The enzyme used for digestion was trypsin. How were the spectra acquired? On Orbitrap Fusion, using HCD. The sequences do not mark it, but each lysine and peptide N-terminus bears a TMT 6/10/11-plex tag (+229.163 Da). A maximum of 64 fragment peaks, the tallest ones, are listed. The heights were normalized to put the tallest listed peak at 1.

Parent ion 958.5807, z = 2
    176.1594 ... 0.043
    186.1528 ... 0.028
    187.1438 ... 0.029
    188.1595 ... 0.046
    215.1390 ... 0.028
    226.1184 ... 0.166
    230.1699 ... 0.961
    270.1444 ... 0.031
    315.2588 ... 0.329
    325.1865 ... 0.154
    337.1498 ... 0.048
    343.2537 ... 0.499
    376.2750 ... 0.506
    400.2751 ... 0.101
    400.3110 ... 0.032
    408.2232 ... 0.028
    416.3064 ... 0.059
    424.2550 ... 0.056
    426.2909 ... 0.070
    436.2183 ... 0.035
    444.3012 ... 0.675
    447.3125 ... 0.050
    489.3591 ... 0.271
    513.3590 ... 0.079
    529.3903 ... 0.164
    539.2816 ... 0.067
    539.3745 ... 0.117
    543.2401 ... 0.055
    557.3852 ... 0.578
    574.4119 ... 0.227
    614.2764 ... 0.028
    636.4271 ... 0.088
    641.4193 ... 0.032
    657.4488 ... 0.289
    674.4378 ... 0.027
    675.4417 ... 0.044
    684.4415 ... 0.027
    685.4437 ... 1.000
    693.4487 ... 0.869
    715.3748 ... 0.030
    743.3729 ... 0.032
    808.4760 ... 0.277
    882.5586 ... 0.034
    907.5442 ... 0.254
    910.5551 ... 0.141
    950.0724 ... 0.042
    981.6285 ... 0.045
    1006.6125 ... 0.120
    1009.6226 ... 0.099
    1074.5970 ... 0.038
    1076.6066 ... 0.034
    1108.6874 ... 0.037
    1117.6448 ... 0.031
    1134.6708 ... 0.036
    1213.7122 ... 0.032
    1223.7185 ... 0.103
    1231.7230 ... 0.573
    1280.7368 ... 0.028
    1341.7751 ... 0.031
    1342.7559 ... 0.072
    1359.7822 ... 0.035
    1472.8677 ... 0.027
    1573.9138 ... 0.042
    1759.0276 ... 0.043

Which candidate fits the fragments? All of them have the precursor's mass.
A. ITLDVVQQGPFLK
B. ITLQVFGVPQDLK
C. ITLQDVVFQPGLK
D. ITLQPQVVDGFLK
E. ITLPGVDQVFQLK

D

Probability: 0.99
Fragment matches:
685.4437 → b4
230.1699 → intact tag
693.4487 → y4
444.3012 → b2
557.3852 → b3
1231.7230 → y9
376.2750 → y1
343.2537 → b1
315.2588 → a1
657.4488 → a4
808.4760 → y5
489.3591 → y2
907.5442 → y6
226.1184 → int. QP
529.3903 → a3
325.1865 → int. PQV
910.5551 → b6
1006.6125 → y7
539.3745 → b3-H2O
1223.7185 → b9
1009.6226 → b7
636.4271 → y3
1342.7559 → y10-NH3
426.2909 → b2-H2O
539.2816 → int. PQVVD
416.3064 → a2
424.2550 → int. PQVV
981.6285 → a7
675.4417 → y4-H2O
950.0724 → prec-NH3(2+)
1573.9138 → y12
1108.6874 → b8
1134.6708 → y8
1359.7822 → y10
882.5586 → a6
1213.7122 → y9-H2O
1341.7751 → y10-H2O
1117.6448 → y8-NH3
187.1438 → int. TL-CO
1280.7368 → b10
215.1390 → int. TL
1472.8677 → y11